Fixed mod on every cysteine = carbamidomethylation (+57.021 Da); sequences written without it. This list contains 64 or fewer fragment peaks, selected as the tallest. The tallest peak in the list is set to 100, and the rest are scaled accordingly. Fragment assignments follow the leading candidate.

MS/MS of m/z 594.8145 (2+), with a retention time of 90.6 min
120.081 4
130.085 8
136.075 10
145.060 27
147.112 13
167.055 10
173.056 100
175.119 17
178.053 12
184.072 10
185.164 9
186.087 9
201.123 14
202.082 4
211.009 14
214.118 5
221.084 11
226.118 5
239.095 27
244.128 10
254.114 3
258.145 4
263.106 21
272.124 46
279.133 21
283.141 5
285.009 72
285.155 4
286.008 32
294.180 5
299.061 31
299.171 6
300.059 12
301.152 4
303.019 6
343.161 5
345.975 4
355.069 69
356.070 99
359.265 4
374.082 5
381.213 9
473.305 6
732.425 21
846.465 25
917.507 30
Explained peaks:
y1	147.112
y3	359.265
y4	473.305
y7	732.425
y8	846.465
y9	917.507
b1	173.056
b2	272.124
b3	343.161
y1-NH3	130.085
b2-H2O	254.114
a1	145.060
a2	244.128
int(VAN)	285.155
int(ANL)	299.171
Putative IDs:
#1 [Carbamyl]-EVANSTANLVK (90%)
Modified residues: carbamylation on the N-terminus
Mass error: -0.1 ppm
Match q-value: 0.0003
Stretches of unproven order: S5-A7, L9-V10

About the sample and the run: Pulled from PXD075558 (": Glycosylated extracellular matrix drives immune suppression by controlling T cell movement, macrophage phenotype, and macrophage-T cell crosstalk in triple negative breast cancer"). The sample was taken from Homo sapiens. Proteins were subjected to digestion with trypsin. The spectra were recorded on Q Exactive.